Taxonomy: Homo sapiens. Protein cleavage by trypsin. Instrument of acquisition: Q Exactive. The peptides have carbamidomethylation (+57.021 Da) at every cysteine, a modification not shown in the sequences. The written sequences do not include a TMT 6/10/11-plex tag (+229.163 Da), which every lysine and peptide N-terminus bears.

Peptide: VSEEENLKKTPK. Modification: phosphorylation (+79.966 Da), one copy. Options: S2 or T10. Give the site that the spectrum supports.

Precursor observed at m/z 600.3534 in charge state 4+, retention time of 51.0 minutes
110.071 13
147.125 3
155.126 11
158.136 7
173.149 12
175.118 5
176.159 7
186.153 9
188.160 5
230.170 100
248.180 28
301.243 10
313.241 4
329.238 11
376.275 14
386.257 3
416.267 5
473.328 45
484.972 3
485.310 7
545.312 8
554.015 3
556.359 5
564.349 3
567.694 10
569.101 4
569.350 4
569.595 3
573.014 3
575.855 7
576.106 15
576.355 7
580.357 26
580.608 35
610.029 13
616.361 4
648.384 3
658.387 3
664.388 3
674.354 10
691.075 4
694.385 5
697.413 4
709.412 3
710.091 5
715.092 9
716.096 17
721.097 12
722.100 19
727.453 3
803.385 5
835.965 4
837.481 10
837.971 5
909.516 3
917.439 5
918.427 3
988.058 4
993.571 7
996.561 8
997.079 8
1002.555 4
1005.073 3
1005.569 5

b3 at 545.312, b4 at 674.354 and b6 at 917.439 can be explained by T10 but not by S2. Modification site T10, peptide VSEEENLKKT[Phospho]PK.

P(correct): 90%
Assigned peaks: 230.17 is cleaved tag, 301.24 is a1, 329.24 is b1, 376.28 is y1, 416.27 is b2, 473.33 is y2, 545.31 is b3, 556.36 is y3-H3PO4, 575.86 is parent-H3PO4++++, 576.11 is parent-H3PO4++++ iso1, 576.36 is parent-H3PO4++++ iso2, 674.35 is b4, 917.44 is b6